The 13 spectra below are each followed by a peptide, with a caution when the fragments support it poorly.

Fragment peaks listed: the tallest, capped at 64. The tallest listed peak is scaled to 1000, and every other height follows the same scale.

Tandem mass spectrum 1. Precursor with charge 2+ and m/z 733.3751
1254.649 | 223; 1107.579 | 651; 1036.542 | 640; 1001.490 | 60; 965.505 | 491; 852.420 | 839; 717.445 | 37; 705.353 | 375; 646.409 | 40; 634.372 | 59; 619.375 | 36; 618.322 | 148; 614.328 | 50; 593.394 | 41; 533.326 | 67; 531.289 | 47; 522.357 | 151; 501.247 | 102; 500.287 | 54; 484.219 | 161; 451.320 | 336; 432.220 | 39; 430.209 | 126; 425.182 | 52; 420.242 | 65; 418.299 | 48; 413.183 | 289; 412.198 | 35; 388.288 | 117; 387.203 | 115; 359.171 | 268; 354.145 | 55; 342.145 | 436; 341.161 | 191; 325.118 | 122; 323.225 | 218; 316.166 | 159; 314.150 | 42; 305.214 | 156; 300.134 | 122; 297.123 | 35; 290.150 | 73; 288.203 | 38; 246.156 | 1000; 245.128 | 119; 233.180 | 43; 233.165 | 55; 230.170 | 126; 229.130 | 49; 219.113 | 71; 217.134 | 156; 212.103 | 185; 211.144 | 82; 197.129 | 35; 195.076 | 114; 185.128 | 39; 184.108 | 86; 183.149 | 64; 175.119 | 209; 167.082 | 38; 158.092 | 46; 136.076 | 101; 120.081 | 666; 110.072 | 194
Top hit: NPFAALFSSVADAR
Est. probability: 0.99
Other possibilities: none in contention
Protein match: Ubiquitin conjugation factor E4 A (UBE4A, A0A9F2QU65)
Fragment ions: immonium F at 120.081; y1-NH3 at 158.092; y1 at 175.119; a2 at 184.108; internal-AL at 185.128; b2-NH3 at 195.076; b2 at 212.103; internal-PF-CO at 217.134; internal-FA at 219.113; y2-NH3 at 229.130; internal-PF at 245.128; y2 at 246.156; internal-FAA at 290.150; internal-PFA at 316.166; b3-H2O at 341.161; b3-NH3 at 342.145; b3 at 359.171; internal-PFAA at 387.203; b4-H2O at 412.198; b4-NH3 at 413.183; b4 at 430.209; y4 at 432.220; b5-NH3 at 484.219; internal-PFAAL at 500.287; b5 at 501.247; y5 at 531.289; b6 at 614.328; y6 at 618.322; y7 at 705.353; y8 at 852.420; y9 at 965.505; y10 at 1036.542; y11 at 1107.579; y12 at 1254.649

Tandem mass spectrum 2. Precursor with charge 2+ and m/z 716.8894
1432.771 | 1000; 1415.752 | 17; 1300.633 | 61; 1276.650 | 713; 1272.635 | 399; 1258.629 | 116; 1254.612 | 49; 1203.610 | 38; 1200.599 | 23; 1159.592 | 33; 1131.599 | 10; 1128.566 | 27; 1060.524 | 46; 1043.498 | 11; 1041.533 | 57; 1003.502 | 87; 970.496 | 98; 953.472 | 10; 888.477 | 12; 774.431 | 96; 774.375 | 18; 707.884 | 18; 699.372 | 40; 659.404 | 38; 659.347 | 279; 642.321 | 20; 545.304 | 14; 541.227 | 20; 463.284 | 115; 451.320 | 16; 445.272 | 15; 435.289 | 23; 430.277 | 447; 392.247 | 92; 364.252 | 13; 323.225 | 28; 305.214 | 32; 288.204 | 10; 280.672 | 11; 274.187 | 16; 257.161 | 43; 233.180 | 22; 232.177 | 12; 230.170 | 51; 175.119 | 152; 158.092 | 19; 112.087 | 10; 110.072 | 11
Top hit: [TMTpro]-SAPVN[Deamidated]NDGVVR
Est. probability: 0.99
Other possibilities: none in contention
Protein match: G-rich sequence factor 1 (GRSF1, A0A9F2RAJ3)
Fragment ions: immonium R-NH3 at 112.087; y1-NH3 at 158.092; y1 at 175.119; y2-NH3 at 257.161; y2 at 274.187; tag ion at 305.214; a1 at 364.252; b1 at 392.247; y4 at 430.277; a2 at 435.289; b2-H2O at 445.272; b2 at 463.284; internal-PVN[Deamidated]ND at 541.227; y5 at 545.304; y6-NH3 at 642.321; y6 at 659.347; b4 at 659.404; parent-H2O++ at 707.884; y7 at 774.375; b5 at 774.431; b6 at 888.477; y9-NH3 at 953.472; y9 at 970.496; b7 at 1003.502; y10 at 1041.533; b8-NH3 at 1043.498; b8 at 1060.524; a9 at 1131.599; b9 at 1159.592; parent at 1432.771

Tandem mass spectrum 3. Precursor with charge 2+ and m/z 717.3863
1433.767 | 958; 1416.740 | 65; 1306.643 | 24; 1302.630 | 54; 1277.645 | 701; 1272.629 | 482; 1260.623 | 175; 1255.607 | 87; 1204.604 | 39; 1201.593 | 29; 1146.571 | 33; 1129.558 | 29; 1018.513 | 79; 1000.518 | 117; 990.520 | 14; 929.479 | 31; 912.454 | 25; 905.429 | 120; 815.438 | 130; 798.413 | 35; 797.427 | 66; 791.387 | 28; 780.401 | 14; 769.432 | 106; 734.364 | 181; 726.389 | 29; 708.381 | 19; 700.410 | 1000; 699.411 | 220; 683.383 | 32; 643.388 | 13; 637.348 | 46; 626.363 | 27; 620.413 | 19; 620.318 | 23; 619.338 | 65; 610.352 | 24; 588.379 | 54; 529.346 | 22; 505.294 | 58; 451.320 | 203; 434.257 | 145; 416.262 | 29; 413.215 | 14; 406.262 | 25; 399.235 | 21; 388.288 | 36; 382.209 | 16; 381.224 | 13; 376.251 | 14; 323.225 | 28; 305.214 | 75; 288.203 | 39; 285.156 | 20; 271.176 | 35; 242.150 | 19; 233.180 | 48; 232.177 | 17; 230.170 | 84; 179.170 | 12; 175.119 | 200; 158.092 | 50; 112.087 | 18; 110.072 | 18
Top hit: [TMTpro]-EANN[Deamidated]GNLQLR
Est. probability: 0.99
Other possibilities: none in contention
Protein match: Lupus La protein (SSB, A0A9F2R6I9)
Fragment ions: immonium R-NH3 at 112.087; y1-NH3 at 158.092; y1 at 175.119; internal-LQ at 242.150; y2-NH3 at 271.176; internal-GNL at 285.156; y2 at 288.203; tag ion at 305.214; y3-NH3 at 399.235; a1 at 406.262; internal-GNLQ at 413.215; y3 at 416.262; b1 at 434.257; b2 at 505.294; y4 at 529.346; b3 at 619.338; y5-NH3 at 626.363; y5 at 643.388; y6-NH3 at 683.383; y6 at 700.410; parent-H2O++ at 708.381; b4 at 734.364; b5 at 791.387; y7-NH3 at 798.413; y7 at 815.438; b6 at 905.429; y8-NH3 at 912.454; y8 at 929.479; a7 at 990.520; y9 at 1000.518; b7 at 1018.513; b8 at 1146.571; parent at 1433.767

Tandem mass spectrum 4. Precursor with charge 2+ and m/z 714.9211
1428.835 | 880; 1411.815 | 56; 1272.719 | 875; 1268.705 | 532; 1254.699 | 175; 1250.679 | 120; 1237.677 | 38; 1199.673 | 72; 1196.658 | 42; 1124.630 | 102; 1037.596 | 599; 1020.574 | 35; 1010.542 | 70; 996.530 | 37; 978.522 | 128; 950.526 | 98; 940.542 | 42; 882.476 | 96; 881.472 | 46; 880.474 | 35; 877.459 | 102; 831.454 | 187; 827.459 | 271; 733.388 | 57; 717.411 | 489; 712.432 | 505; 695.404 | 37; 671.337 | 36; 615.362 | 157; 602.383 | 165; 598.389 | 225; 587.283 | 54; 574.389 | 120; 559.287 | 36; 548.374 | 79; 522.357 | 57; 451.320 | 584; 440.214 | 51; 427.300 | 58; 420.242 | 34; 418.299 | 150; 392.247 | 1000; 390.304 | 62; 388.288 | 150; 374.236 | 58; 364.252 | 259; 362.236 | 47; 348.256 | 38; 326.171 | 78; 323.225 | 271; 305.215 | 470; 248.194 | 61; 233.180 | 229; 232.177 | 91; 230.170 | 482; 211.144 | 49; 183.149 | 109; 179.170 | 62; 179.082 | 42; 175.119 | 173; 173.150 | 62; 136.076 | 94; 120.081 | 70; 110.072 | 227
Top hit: [TMTpro]-SPIN[Deamidated]NFK[TMTpro]
Est. probability: 0.99
Other possibilities: none in contention
Protein match: Integrin beta (ITGB1, A0A9F2R471)
Fragment ions: immonium F at 120.081; internal-PI-CO at 183.149; internal-PI at 211.144; tag ion at 305.215; internal-PIN[Deamidated] at 326.171; a1 at 364.252; b1 at 392.247; internal-PIN[Deamidated]N at 440.214; y1 at 451.320; a3 at 574.389; internal-PIN[Deamidated]NF at 587.283; y2 at 598.389; b3 at 602.383; y3-NH3 at 695.404; y3 at 712.432; b4 at 717.411; y4 at 827.459; b5 at 831.454; y5 at 940.542; a6 at 950.526; b6 at 978.522; y6-NH3 at 1020.574; y6 at 1037.596; parent at 1428.835

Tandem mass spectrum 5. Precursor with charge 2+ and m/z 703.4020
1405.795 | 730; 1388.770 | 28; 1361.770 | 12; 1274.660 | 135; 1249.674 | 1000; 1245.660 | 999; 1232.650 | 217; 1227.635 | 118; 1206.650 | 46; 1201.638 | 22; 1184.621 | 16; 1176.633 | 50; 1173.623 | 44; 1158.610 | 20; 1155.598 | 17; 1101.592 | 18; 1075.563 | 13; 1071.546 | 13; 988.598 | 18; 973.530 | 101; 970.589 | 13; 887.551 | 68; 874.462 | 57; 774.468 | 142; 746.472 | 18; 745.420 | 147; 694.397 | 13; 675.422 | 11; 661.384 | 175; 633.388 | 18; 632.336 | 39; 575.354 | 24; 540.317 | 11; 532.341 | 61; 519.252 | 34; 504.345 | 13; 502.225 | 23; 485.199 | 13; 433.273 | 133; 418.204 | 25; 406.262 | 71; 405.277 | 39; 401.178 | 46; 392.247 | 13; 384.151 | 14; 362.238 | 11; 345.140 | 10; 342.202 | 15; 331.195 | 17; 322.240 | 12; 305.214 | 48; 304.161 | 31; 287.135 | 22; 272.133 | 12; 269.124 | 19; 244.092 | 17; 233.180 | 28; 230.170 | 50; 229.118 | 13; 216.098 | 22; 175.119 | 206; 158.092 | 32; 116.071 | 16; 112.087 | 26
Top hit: [TMTpro]-QVELLTNQ[Deamidated]R
Est. probability: 0.99
Other possibilities: none in contention
Protein match: Desmin (DES, A0A9F2KTA2)
Fragment ions: immonium R-NH3 at 112.087; y1-NH3 at 158.092; y1 at 175.119; y2-NH3 at 287.135; y2 at 304.161; tag ion at 305.214; internal-VEL at 342.202; internal-TNQ[Deamidated] at 345.140; y3-NH3 at 401.178; a1 at 405.277; y3 at 418.204; b1 at 433.273; y4-NH3 at 502.225; a2 at 504.345; y4 at 519.252; b2 at 532.341; y5 at 632.336; a3 at 633.388; b3 at 661.384; parent-H2O++ at 694.397; y6 at 745.420; a4 at 746.472; b4 at 774.468; y7 at 874.462; b5 at 887.551; b6-H2O at 970.589; y8 at 973.530; b6 at 988.598; parent at 1405.795

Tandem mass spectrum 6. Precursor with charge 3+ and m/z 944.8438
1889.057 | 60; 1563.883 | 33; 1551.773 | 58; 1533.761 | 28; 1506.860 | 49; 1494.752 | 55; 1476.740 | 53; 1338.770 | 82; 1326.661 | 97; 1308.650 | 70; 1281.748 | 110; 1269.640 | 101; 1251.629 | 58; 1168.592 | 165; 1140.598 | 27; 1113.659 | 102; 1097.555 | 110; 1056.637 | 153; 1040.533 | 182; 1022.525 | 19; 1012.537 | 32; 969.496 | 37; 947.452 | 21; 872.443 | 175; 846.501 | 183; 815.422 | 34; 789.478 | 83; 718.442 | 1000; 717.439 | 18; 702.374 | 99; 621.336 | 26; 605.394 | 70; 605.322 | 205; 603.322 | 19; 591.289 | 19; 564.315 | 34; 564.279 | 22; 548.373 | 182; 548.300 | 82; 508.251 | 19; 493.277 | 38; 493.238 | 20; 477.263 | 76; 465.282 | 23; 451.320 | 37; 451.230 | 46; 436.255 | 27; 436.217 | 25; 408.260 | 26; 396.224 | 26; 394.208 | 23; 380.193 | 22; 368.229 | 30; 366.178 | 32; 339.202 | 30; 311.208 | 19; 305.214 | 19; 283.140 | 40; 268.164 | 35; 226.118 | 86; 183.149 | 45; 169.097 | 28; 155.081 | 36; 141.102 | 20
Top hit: none found

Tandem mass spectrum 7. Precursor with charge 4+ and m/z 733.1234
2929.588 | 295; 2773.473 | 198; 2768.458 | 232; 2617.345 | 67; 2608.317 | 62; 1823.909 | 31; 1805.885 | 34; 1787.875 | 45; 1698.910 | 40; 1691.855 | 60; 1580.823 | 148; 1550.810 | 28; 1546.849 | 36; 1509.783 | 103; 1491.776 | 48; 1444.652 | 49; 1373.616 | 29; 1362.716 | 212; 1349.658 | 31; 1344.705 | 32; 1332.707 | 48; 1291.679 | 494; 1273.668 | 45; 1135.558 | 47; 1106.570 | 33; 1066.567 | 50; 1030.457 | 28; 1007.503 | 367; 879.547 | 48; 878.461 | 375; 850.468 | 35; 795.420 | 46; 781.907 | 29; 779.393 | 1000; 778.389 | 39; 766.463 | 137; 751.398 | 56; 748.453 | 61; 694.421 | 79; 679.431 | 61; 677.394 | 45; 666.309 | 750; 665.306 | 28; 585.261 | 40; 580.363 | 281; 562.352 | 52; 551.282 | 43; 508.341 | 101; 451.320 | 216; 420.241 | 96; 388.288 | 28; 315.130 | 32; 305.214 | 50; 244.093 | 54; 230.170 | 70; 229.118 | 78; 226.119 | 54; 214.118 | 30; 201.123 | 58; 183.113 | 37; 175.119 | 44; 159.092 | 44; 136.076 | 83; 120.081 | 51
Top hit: not identified

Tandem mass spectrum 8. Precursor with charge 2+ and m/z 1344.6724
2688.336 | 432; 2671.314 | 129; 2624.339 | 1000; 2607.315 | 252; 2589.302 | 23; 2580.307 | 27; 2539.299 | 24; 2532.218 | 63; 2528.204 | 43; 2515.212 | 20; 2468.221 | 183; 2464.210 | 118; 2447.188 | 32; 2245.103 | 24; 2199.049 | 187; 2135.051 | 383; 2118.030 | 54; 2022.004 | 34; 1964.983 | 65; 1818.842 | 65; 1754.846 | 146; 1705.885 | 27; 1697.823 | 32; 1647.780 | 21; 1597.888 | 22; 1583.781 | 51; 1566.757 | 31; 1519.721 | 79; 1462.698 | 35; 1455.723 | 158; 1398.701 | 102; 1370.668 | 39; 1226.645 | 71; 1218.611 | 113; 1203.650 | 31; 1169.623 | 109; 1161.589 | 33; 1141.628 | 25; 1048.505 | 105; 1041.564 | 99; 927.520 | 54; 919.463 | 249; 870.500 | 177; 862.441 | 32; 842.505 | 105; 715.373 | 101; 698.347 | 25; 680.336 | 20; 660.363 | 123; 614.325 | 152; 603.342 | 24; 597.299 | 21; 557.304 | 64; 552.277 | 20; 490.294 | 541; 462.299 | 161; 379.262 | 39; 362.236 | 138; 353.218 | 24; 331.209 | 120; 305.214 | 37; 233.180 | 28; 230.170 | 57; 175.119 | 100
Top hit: [TMTpro]-GQP[Oxidation]GPIGNQGPM[Oxidation]GLEGFTGPEGVR
Est. probability: 0.80
Other possibilities: [TMTpro]-GQP[Oxidation]GPIGNQGP[Oxidation]MGLEGFTGPEGVR, probability 0.10
These differ only in where the modification sits.
Protein match: Collagen alpha-6(IV) chain isoform X1 (COL4A6, A0A9F5IE85)
Fragment ions (top candidate): y1 at 175.119; tag ion at 305.214; y3 at 331.209; b1 at 362.236; a2 at 462.299; b2 at 490.294; internal-P[Oxidation]GPIGN at 552.277; y5 at 557.304; y6-NH3 at 597.299; b3 at 603.342; y6 at 614.325; b4 at 660.363; y7-NH3 at 698.347; y7 at 715.373; a6 at 842.505; y8 at 862.441; b6 at 870.500; y9 at 919.463; b7 at 927.520; b8 at 1041.564; y10 at 1048.505; a9 at 1141.628; y11 at 1161.589; b9 at 1169.623; y12 at 1218.611; b10 at 1226.645; y14-CH4SO at 1398.701; y15-CH4SO at 1455.723; y14 at 1462.698; y15 at 1519.721; y16-CH4SO at 1583.781; y16 at 1647.780; y17-CH4SO at 1697.823; b15-CH4SO at 1705.885; y18-CH4SO at 1754.846; y18 at 1818.842; y20-CH4SO at 1964.983; y21-CH4SO at 2022.004; y22-CH4SO at 2135.051; y22 at 2199.049; parent at 2688.336

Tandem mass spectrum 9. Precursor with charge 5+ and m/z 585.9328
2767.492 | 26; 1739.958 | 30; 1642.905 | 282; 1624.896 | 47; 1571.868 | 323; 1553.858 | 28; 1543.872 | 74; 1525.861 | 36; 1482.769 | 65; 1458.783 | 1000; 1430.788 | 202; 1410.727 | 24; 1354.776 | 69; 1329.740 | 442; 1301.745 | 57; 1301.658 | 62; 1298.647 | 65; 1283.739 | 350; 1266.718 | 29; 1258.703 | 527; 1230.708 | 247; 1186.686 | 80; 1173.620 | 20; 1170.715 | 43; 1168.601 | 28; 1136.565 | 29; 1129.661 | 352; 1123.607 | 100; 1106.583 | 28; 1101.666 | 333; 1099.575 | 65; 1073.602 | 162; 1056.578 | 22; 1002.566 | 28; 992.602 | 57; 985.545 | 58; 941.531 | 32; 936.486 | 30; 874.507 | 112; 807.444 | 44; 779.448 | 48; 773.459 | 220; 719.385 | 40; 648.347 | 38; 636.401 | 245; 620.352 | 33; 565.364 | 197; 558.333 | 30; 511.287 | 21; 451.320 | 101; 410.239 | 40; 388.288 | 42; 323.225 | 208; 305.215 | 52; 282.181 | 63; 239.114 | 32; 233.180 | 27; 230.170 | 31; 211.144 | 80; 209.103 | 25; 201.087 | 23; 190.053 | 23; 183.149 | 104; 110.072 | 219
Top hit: [TMTpro]-Q[Ammonia-loss]K[TMTpro]GSHEAELAPLAQTHANK[TMTpro]
Est. probability: 0.70
Other possibilities: none in contention
Fragment ions: immonium H at 110.072; internal-PL-CO at 183.149; internal-EA at 201.087; internal-HA at 209.103; internal-PL at 211.144; internal-TH at 239.114; internal-LAP at 282.181; tag ion at 305.215; internal-PLAQ at 410.239; y1 at 451.320; internal-PLAQT at 511.287; y2 at 565.364; y3 at 636.401; internal-PLAQTH at 648.347; y4 at 773.459; y5 at 874.507; y6-NH3 at 985.545; b4 at 992.602; y6 at 1002.566; y7-NH3 at 1056.578; y7 at 1073.602; a5 at 1101.666; b5 at 1129.661; y8 at 1186.686; a6 at 1230.708; b6 at 1258.703; y9-NH3 at 1266.718; y9 at 1283.739; a7 at 1301.745; b7 at 1329.740; y10 at 1354.776; a8 at 1430.788; b8 at 1458.783; a9 at 1543.872; b9-H2O at 1553.858; b9 at 1571.868; b10-H2O at 1624.896; b10 at 1642.905; b11 at 1739.958

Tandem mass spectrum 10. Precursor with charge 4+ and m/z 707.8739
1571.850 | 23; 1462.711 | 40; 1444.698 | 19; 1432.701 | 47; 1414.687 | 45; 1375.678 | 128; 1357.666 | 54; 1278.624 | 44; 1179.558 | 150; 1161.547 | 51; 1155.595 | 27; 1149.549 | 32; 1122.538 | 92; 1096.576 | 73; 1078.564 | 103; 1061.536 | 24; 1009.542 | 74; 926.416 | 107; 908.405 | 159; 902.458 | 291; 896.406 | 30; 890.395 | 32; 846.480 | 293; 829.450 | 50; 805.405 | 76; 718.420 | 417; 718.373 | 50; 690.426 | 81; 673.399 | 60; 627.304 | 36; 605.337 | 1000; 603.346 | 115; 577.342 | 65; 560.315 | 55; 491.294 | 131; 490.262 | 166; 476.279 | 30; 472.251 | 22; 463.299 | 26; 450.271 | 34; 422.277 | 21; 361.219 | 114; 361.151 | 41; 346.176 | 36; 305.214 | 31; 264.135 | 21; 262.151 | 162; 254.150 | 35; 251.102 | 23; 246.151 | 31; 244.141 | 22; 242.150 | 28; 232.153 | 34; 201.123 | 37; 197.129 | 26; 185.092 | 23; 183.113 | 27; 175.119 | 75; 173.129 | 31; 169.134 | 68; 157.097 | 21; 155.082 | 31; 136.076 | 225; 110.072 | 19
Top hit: no peptide assigned

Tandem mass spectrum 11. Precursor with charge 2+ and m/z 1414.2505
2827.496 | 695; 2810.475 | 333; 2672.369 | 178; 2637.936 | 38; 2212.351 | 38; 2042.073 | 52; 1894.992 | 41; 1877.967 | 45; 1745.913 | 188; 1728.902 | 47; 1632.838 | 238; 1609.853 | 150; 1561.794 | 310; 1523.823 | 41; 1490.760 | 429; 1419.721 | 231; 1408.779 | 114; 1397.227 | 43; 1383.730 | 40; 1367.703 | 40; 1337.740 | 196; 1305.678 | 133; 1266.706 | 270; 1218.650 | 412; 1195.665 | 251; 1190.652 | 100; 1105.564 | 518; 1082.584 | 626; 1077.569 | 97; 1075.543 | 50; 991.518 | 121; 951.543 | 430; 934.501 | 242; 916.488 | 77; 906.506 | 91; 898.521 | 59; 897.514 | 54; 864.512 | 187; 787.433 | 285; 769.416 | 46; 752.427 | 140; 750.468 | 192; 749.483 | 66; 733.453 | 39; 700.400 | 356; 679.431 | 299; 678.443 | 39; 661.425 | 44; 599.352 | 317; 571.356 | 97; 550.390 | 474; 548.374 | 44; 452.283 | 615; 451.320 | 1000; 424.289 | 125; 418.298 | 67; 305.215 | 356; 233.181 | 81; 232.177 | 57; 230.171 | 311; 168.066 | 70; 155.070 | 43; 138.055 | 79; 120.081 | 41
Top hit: [TMTpro]-FFTSFGNLSNAAAIMSNAQ[Deamidated]VK[TMTpro]
Est. probability: 0.80
Other possibilities: [TMTpro]-FFTSFGNLSNAAAIMSN[Deamidated]AQVK[TMTpro], probability 0.20
These differ only in where the modification sits.
Protein match: Hemoglobin subunit beta-like (LOC103062685, A0A9F2RFP6)
Fragment ions (top candidate): immonium F at 120.081; tag ion at 305.215; a1 at 424.289; y1 at 451.320; b1 at 452.283; y2 at 550.390; a2 at 571.356; b2 at 599.352; y3-H2O at 661.425; y3 at 679.431; b3 at 700.400; y4 at 750.468; b4-H2O at 769.416; b4 at 787.433; y5 at 864.512; a5 at 906.506; b5-H2O at 916.488; b5 at 934.501; y6 at 951.543; b6 at 991.518; a7 at 1077.569; y7 at 1082.584; b7 at 1105.564; a8 at 1190.652; y8 at 1195.665; b8 at 1218.650; y9 at 1266.706; b9 at 1305.678; y10 at 1337.740; y11 at 1408.779; b10 at 1419.721; b11 at 1490.760; b12 at 1561.794; y13 at 1609.853; b13 at 1632.838; b14-NH3 at 1728.902; b14 at 1745.913; parent at 2827.496

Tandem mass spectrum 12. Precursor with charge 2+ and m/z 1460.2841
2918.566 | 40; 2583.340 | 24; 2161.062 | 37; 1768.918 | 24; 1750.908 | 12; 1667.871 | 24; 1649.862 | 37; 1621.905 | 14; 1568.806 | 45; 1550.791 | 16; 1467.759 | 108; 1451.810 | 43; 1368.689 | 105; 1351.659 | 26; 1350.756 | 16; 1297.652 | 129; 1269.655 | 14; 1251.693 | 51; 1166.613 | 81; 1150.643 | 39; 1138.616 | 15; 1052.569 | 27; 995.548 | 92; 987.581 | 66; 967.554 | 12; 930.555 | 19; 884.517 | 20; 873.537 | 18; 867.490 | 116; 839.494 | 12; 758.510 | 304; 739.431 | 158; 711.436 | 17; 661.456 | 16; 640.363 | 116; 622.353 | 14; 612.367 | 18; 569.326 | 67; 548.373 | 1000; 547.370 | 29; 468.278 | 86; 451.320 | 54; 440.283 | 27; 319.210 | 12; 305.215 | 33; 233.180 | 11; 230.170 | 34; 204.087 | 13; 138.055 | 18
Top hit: [TMTpro]-YTAVQQGNMAVTVTYGGDPIPK[TMTpro] at M+1
Est. probability: 0.99
Other possibilities: none in contention
Protein match: Filamin-C (FLNC, A0A9F5IMK9)
Fragment ions: tag ion at 305.215; a1 at 440.283; y1 at 451.320; b1 at 468.278; y2 at 548.373; b2 at 569.326; a3 at 612.367; b3-H2O at 622.353; b3 at 640.363; y3 at 661.456; a4 at 711.436; b4 at 739.431; y4 at 758.510; a5 at 839.494; b5 at 867.490; y5 at 873.537; y6 at 930.555; a6 at 967.554; y7 at 987.581; b6 at 995.548; b7 at 1052.569; a8 at 1138.616; y8 at 1150.643; b8 at 1166.613; y9 at 1251.693; a9 at 1269.655; b9 at 1297.652; y10 at 1350.756; b10-NH3 at 1351.659; b10 at 1368.689; y11 at 1451.810; b11 at 1467.759; b12-H2O at 1550.791; b12 at 1568.806; y13 at 1621.905; b13-H2O at 1649.862; b13 at 1667.871; b14-H2O at 1750.908; b14 at 1768.918; b18 at 2161.062; parent at 2918.566

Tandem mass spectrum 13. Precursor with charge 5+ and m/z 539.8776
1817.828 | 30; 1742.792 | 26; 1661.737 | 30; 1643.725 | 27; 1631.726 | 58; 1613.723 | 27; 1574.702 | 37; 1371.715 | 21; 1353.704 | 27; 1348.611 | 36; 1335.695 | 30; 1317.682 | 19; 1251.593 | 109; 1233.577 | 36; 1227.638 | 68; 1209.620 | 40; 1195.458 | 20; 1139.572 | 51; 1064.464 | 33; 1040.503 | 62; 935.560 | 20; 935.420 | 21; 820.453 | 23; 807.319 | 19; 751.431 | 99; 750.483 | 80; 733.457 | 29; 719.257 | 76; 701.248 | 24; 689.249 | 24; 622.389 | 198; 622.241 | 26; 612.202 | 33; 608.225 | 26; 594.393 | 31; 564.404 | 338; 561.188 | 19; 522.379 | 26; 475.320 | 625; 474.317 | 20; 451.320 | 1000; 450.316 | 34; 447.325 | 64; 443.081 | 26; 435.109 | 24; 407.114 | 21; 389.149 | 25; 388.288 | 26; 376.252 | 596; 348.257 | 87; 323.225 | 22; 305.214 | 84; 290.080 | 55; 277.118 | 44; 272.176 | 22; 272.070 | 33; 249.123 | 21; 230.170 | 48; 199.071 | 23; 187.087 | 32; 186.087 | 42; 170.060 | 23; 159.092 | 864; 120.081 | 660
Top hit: [TMTpro]-AVFEC[Carbamidomethyl]EVANPESVGQWLK[TMTpro] and an aluminium ion in place of three protons (+23.958 Da), position not fixed by the fragments
Est. probability: 0.90
Other possibilities: none in contention
Protein match: Titin (TTN, A0A9F5I8Y1)
Fragment ions: immonium F at 120.081; immonium W at 159.092; internal-AN at 186.087; internal-FE-CO at 249.123; internal-EC[Carbamidomethyl]-H2O at 272.070; internal-FE at 277.118; internal-EC[Carbamidomethyl] at 290.080; tag ion at 305.214; a1 at 348.257; b1 at 376.252; internal-EC[Carbamidomethyl]E[Cation:Al] at 443.081; a2 at 447.325; y1 at 451.320; b2 at 475.320; y2 at 564.404; a3 at 594.393; b3 at 622.389; y3-NH3 at 733.457; y3 at 750.483; b4 at 751.431; y5 at 935.560; b6 at 1064.464; b9 at 1348.611; b11 at 1574.702; b12-H2O at 1643.725; b12 at 1661.737; b13-H2O at 1742.792; b14 at 1817.828

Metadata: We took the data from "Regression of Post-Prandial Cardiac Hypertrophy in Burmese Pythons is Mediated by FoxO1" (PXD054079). Taxon: Python bivittatus. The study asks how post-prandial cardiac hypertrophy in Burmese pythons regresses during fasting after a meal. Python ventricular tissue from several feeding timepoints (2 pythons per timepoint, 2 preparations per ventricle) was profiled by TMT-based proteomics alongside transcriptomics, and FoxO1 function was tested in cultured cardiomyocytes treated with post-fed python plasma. Proteolytic enzyme: trypsin. These spectra were measured on Q Exactive HF-X. Fragments with a clear isotope pattern were recalculated as singly charged ions.